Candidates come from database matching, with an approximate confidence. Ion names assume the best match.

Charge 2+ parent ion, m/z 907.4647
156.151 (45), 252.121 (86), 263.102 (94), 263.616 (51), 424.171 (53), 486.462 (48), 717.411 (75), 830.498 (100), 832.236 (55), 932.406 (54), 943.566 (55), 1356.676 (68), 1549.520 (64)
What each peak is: 717.411 = y6, 830.498 = y7, 943.566 = y8, 263.102 = b2
Potential peptides:
1) FDSGTTDFLLTNEILK - 0.90
Elemental formula: C82H128N18O28 | Mass error: +0.2 ppm | Matched intensity: 38% | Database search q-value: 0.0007 | Protein match: Hypothetical lipoprotein (Fjoh_3915, A5FCZ6) | Protein's organism: Flavobacterium johnsoniae | Measured neutral mass: 1812.915 Da

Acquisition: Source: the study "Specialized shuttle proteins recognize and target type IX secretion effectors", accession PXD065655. The specimen is from Flavobacterium johnsoniae. Recorded for this sample: strain: CJ1827 (streptomycin-resistant derivative of ATCC 17061); material: cell lysate; medium: Casitone Yeast Extract (CYE); extract: anti-GFP co-immunoprecipitation after DSSO cross-linking. The proteins had been digested by trypsin. Tandem mass spectra were obtained on Q Exactive Plus. Fragment peaks have been charge-reduced to 1+ wherever their charge could be determined.